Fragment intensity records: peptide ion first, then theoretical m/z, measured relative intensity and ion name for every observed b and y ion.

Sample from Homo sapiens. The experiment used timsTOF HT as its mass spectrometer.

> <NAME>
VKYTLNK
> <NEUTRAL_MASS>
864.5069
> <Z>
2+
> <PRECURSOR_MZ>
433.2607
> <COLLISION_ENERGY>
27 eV
|| mz || Intensity % || assignment ||
|| 261.16 || 71.00 || y_2 ||
|| 374.24 || 100.00 || y_3 ||
|| 391.23 || 50.98 || b_3 ||
|| 475.29 || 68.99 || y_4 ||
|| 638.35 || 81.01 || y_5 ||
|| 766.45 || 62.99 || y_6 ||
$$$$

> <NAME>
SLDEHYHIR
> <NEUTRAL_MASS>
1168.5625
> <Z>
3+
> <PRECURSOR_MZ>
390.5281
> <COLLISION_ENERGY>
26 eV
|| mz || Intensity % || assignment ||
|| 288.20 || 37.35 || y_2 ||
|| 363.20 || 49.41 || y_5++ ||
|| 425.26 || 99.61 || y_3 ||
|| 427.72 || 42.80 || y_6++ ||
|| 485.23 || 100.00 || y_7++ ||
|| 588.33 || 96.88 || y_4 ||
|| 725.38 || 43.19 || y_5 ||
|| 854.43 || 12.84 || y_6 ||
|| 882.37 || 12.84 || b_7 ||
|| 969.45 || 22.96 || y_7 ||
|| 1082.54 || 10.89 || y_8 ||
$$$$

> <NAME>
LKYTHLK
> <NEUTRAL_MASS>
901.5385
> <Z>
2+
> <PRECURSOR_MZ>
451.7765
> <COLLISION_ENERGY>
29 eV
|| mz || Intensity % || assignment ||
|| 242.19 || 44.63 || b_2 ||
|| 260.20 || 35.03 || y_2 ||
|| 397.26 || 19.78 || y_3 ||
|| 405.25 || 29.37 || b_3 ||
|| 498.30 || 29.37 || y_4 ||
|| 643.36 || 55.91 || b_5 ||
|| 661.37 || 81.93 || y_5 ||
|| 789.46 || 100.00 || y_6 ||
$$$$

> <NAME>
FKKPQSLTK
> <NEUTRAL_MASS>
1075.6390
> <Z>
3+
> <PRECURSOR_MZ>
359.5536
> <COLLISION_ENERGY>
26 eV
|| mz || Intensity % || assignment ||
|| 248.16 || 90.82 || y_2 ||
|| 276.17 || 83.89 || b_2 ||
|| 361.24 || 90.82 || y_3 ||
|| 401.25 || 75.88 || y_7++ ||
|| 448.28 || 66.65 || y_4 ||
|| 576.34 || 71.24 || y_5 ||
|| 673.39 || 100.00 || y_6 ||
|| 801.48 || 77.00 || y_7 ||
$$$$

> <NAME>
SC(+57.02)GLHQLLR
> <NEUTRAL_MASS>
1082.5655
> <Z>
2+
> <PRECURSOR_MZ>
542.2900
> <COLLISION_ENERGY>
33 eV
|| mz || Intensity % || assignment ||
|| 248.07 || 6.63 || b_2 ||
|| 288.20 || 5.25 || y_2 ||
|| 305.09 || 18.64 || b_3 ||
|| 401.29 || 26.51 || y_3 ||
|| 418.18 || 7.32 || b_4 ||
|| 529.35 || 79.74 || y_4 ||
|| 555.23 || 26.64 || b_5 ||
|| 666.40 || 100.00 || y_5 ||
|| 683.29 || 22.01 || b_6 ||
|| 779.49 || 14.44 || y_6 ||
|| 796.38 || 12.45 || b_7 ||
|| 836.51 || 75.59 || y_7 ||
|| 909.46 || 6.19 || b_8 ||
|| 996.54 || 5.63 || y_8 ||
$$$$

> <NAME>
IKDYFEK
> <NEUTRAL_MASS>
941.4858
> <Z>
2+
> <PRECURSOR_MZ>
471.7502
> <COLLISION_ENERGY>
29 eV
|| mz || Intensity % || assignment ||
|| 242.19 || 15.31 || b_2 ||
|| 276.16 || 28.83 || y_2 ||
|| 357.21 || 37.72 || b_3 ||
|| 423.22 || 41.99 || y_3 ||
|| 520.28 || 29.54 || b_4 ||
|| 586.29 || 32.74 || y_4 ||
|| 667.34 || 23.84 || b_5 ||
|| 701.31 || 100.00 || y_5 ||
|| 796.39 || 19.21 || b_6 ||
|| 829.41 || 97.17 || y_6 ||
$$$$

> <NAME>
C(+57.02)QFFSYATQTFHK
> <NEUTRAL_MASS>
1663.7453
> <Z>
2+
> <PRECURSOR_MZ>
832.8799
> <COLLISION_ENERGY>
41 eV
|| mz || Intensity % || assignment ||
|| 284.17 || 29.69 || y_2 ||
|| 289.10 || 52.10 || b_2 ||
|| 431.24 || 20.95 || y_3 ||
|| 436.16 || 100.00 || b_3 ||
|| 532.29 || 25.68 || y_4 ||
|| 583.23 || 24.68 || b_4 ||
|| 660.35 || 12.47 || y_5 ||
|| 670.27 || 10.22 || b_5 ||
|| 761.39 || 8.73 || y_6 ||
|| 832.43 || 55.86 || y_7 ||
|| 833.33 || 11.97 || b_6 ||
|| 904.37 || 16.21 || b_7 ||
|| 995.49 || 49.63 || y_8 ||
|| 1005.41 || 12.47 || b_8 ||
|| 1082.53 || 53.12 || y_9 ||
|| 1229.59 || 28.17 || y_10 ||
|| 1234.52 || 8.23 || b_10 ||
|| 1376.66 || 45.39 || y_11 ||
|| 1381.59 || 9.23 || b_11 ||
|| 1518.65 || 7.98 || b_12 ||
$$$$

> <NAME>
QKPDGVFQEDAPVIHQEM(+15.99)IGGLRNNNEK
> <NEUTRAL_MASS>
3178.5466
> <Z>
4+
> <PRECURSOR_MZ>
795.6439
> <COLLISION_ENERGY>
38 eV
|| mz || Intensity % || assignment ||
|| 469.24 || 57.47 || b_4 ||
|| 526.26 || 60.64 || b_5 ||
|| 656.81 || 82.96 || b_12++ ||
|| 695.84 || 100.00 || y_12++ ||
|| 759.87 || 39.36 || y_13++ ||
|| 828.40 || 37.23 || y_14++ ||
|| 983.00 || 81.93 || y_17++ ||
|| 1001.51 || 54.25 || y_9 ||
|| 1140.56 || 42.55 || y_20++ ||
|| 1144.53 || 51.07 || b_10 ||
|| 1278.12 || 50.00 || y_22++ ||
$$$$

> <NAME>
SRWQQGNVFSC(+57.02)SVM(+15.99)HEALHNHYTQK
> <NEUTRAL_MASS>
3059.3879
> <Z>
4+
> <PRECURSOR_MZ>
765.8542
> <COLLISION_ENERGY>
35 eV
|| mz || Intensity % || assignment ||
|| 244.14 || 5.47 || b_2 ||
|| 275.17 || 11.36 || y_2 ||
|| 279.64 || 7.98 || b_4++ ||
|| 338.67 || 9.40 || y_5++ ||
|| 343.67 || 24.27 || b_5++ ||
|| 372.18 || 14.54 || b_6++ ||
|| 376.22 || 13.99 || y_3 ||
|| 395.70 || 16.94 || y_6++ ||
|| 429.20 || 60.01 || b_7++ ||
|| 430.22 || 14.43 || b_3 ||
|| 464.23 || 10.27 || y_7++ ||
|| 478.74 || 84.57 || b_8++ ||
|| 520.77 || 10.05 || y_8++ ||
|| 539.28 || 18.80 || y_4 ||
|| 552.27 || 10.27 || b_9++ ||
|| 556.29 || 17.38 || y_9++ ||
|| 558.28 || 47.00 || b_4 ||
|| 595.79 || 15.30 || b_10++ ||
|| 620.81 || 13.88 || y_10++ ||
|| 676.34 || 20.10 || y_5 ||
|| 686.34 || 46.66 || b_5 ||
|| 689.34 || 16.39 || y_11++ ||
|| 719.32 || 7.54 || b_12++ ||
|| 743.36 || 59.91 || b_6 ||
|| 762.85 || 27.10 || y_12++ ||
|| 768.85 || 5.36 || b_13++ ||
|| 790.38 || 24.91 || y_6 ||
|| 812.39 || 39.45 || y_13++ ||
|| 842.37 || 3.72 || b_14++ ||
|| 855.90 || 26.56 || y_14++ ||
|| 857.40 || 76.51 || b_7 ||
|| 910.90 || 5.47 || b_15++ ||
|| 927.44 || 17.38 || y_7 ||
|| 935.92 || 52.00 || y_15++ ||
|| 956.47 || 100.00 || b_8 ||
|| 975.42 || 5.14 || b_16++ ||
|| 979.44 || 69.82 || y_16++ ||
|| 1010.94 || 8.64 || b_17++ ||
|| 1040.53 || 6.23 || y_8 ||
|| 1052.97 || 81.40 || y_17++ ||
|| 1067.48 || 15.73 || b_18++ ||
|| 1102.50 || 14.32 || y_18++ ||
|| 1103.54 || 27.76 || b_9 ||
|| 1111.56 || 11.80 || y_9 ||
|| 1136.01 || 5.47 || b_19++ ||
|| 1159.53 || 11.25 || y_19++ ||
|| 1188.04 || 15.09 || y_20++ ||
|| 1190.57 || 9.29 || b_10 ||
|| 1193.03 || 5.25 || b_20++ ||
|| 1240.61 || 9.07 || y_10 ||
|| 1252.07 || 3.39 || y_21++ ||
|| 1350.60 || 3.61 || b_11 ||
|| 1377.67 || 6.56 || y_11 ||
|| 1437.63 || 4.15 || b_12 ||
|| 1524.70 || 4.59 || y_12 ||
|| 1623.77 || 3.61 || y_13 ||
|| 1683.74 || 4.26 || b_14 ||
$$$$

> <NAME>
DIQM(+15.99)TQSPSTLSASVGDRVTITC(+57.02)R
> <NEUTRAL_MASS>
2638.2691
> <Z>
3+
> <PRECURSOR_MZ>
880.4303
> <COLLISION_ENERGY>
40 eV
|| mz || Intensity % || assignment ||
|| 357.18 || 55.42 || b_3 ||
|| 504.21 || 26.10 || b_4 ||
|| 539.28 || 32.06 || y_9++ ||
|| 605.26 || 28.27 || b_5 ||
|| 711.36 || 65.23 || y_13++ ||
|| 818.43 || 40.21 || y_15++ ||
|| 820.35 || 37.50 || b_7 ||
|| 861.94 || 41.31 || y_16++ ||
|| 905.50 || 22.28 || y_7 ||
|| 910.47 || 25.54 || y_17++ ||
|| 953.99 || 42.94 || y_18++ ||
|| 1018.02 || 100.00 || y_19++ ||
|| 1068.54 || 30.44 || y_20++ ||
|| 1142.06 || 17.93 || y_21++ ||
|| 1262.63 || 20.10 || y_23++ ||
$$$$

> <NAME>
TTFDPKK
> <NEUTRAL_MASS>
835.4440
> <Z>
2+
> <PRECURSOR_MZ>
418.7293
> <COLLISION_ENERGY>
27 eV
|| mz || Intensity % || assignment ||
|| 275.21 || 14.62 || y_2 ||
|| 372.26 || 100.00 || y_3 ||
|| 465.20 || 14.20 || b_4 ||
|| 487.29 || 44.63 || y_4 ||
|| 562.25 || 5.81 || b_5 ||
|| 634.36 || 93.65 || y_5 ||
|| 690.35 || 3.87 || b_6 ||
|| 735.40 || 33.98 || y_6 ||
$$$$

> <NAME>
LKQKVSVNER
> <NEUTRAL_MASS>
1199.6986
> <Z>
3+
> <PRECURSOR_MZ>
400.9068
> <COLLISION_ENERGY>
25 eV
|| mz || Intensity % || assignment ||
|| 304.16 || 34.08 || y_2 ||
|| 418.20 || 36.30 || y_3 ||
|| 544.31 || 21.48 || y_9++ ||
|| 604.30 || 57.03 || y_5 ||
|| 703.37 || 25.93 || y_6 ||
|| 831.47 || 100.00 || y_7 ||
$$$$

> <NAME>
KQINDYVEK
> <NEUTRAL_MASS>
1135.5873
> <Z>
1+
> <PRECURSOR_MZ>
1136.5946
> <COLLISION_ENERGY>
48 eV
|| mz || Intensity % || assignment ||
|| 484.29 || 84.08 || b_4 ||
|| 538.29 || 57.96 || y_4 ||
|| 599.31 || 63.77 || b_5 ||
|| 762.38 || 100.00 || b_6 ||
|| 767.36 || 44.92 || y_6 ||
|| 861.45 || 84.08 || b_7 ||
|| 880.44 || 76.81 || y_7 ||
|| 990.49 || 53.61 || b_8 ||
|| 1008.50 || 72.46 || y_8 ||
$$$$